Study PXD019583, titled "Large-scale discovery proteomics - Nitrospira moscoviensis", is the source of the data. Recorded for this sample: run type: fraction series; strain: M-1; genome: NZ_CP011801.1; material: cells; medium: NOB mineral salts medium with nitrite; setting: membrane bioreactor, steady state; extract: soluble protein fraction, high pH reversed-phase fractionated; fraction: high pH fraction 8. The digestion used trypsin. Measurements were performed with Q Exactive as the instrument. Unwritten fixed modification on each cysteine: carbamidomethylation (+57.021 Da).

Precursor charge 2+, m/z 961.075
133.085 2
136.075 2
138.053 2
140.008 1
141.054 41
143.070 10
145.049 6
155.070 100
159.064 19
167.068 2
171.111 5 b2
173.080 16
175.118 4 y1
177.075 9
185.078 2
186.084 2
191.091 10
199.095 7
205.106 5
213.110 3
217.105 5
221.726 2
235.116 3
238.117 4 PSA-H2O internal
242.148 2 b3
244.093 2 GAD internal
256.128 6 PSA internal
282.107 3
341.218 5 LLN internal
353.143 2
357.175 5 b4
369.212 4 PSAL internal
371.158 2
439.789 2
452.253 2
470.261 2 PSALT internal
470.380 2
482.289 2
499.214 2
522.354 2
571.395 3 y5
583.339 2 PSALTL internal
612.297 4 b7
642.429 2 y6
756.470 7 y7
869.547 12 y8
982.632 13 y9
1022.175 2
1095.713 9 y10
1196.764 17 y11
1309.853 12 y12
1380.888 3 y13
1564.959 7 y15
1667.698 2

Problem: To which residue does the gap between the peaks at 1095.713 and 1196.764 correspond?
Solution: The gap comes to 101.051. The residue that fits is threonine (T), residue mass 101.048.

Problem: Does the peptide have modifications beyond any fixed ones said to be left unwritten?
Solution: No, none to report.

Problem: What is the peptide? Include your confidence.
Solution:
1. IGADPSALTLLLNALVALR (prob. 99%)

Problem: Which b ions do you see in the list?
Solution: b2, b3, b4 and b7.

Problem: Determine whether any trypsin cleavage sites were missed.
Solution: None.